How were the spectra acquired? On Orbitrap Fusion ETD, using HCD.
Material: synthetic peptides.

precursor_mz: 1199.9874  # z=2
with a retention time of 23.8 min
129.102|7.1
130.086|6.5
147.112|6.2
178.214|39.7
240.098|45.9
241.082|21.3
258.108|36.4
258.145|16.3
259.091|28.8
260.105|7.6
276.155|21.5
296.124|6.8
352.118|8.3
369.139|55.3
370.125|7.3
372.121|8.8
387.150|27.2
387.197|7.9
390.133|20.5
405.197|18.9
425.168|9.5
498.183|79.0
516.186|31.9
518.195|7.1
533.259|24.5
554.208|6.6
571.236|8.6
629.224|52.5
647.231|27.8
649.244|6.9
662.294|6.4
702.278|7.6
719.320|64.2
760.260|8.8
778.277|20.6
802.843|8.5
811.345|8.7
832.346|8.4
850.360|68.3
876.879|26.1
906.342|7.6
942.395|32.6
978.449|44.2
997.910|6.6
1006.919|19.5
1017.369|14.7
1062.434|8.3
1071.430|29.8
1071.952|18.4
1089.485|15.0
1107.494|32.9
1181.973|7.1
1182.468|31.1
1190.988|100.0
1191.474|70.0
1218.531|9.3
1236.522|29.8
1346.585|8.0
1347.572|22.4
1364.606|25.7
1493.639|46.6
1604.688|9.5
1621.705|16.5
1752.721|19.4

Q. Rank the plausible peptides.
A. EQEEMMQEQEEKMGEQEEK (confidence 99%)

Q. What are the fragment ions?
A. y1 (147.112) | y2 (276.155) | y3 (405.197) | y4 (533.259) | y5 (662.294) | y6 (719.320) | y7 (850.360) | y8 (978.449) | y9 (1107.494) | y10 (1236.522) | y11 (1364.606) | y12 (1493.639) | y13 (1621.705) | y13^2 (811.345) | y14 (1752.721) | y14^2 (876.879) | y15^2 (942.395) | y16^2 (1006.919) | y17^2 (1071.430) | b2 (258.108) | b3 (387.150) | b4 (516.186) | b5 (647.231) | b6 (778.277) | b7 (906.342) | b16^2 (997.910) | b17^2 (1062.434) | y1-H2O (129.102) | y1-NH3 (130.086) | y2-H2O (258.145) | y3-H2O (387.197) | y6-NH3 (702.278) | y7-H2O (832.346) | y9-H2O (1089.485) | y10-H2O (1218.531) | y11-H2O (1346.585) | y11-NH3 (1347.572) | y13-NH3 (1604.688) | y13-NH3^2 (802.843) | b2-H2O (240.098) | b2-NH3 (241.082) | b3-H2O (369.139) | b3-NH3 (370.125) | b4-H2O (498.183) | b5-H2O (629.224) | b6-H2O (760.260) | b8-H2O (1017.369) | precursor-H2O^2 (1190.988) | precursor-NH3^2 (1191.474) | internal EE (259.091) | internal MQ (260.105) | internal EEM-H2O (372.121) | internal EEM (390.133) | internal QEEM (518.195)